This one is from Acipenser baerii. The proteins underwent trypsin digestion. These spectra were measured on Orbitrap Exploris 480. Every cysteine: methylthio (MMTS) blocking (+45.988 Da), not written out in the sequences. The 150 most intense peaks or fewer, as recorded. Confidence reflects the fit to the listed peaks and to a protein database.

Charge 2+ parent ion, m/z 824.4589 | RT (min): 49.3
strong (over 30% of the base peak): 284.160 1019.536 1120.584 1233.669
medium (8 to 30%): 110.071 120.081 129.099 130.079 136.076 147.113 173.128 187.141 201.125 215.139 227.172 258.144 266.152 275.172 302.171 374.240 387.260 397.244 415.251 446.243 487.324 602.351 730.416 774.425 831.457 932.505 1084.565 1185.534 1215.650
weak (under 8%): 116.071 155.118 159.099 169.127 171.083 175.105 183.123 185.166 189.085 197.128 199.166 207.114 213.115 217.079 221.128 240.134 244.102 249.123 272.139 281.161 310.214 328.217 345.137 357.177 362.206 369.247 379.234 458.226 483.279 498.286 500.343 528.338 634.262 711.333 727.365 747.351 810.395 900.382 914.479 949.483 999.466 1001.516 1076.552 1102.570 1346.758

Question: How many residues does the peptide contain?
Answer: It contains 15 residues.

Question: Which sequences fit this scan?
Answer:
* LSTLLTSTTQDLVQK (confidence 0.99)

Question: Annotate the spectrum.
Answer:
  147.11 y1
  173.13 a2
  189.09 int ST
  197.13 int TL-H2O
  201.13 b2
  215.14 int TL
  258.14 y2-NH3
  275.17 y2
  284.16 b3-H2O
  302.17 b3
  357.18 int QDL
  374.24 y3
  387.26 a4
  397.24 b4-H2O
  415.25 b4
  458.23 int TQDL
  487.32 y4
  500.34 a5
  528.34 b5
  602.35 y5
  730.42 y6
  831.46 y7
  932.51 y8
  1019.54 y9
  1102.57 y10-H2O
  1120.58 y10
  1215.65 y11-H2O
  1233.67 y11
  1346.76 y12

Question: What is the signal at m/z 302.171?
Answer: m/z 302.171 is identified as b3, representing the first 3 residues (LST), charge 1+.

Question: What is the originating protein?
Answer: Type-4 ice-structuring protein LS-12 (EOD39_21253, A0A444UT93, Acipenser ruthenus), residues 44 to 58.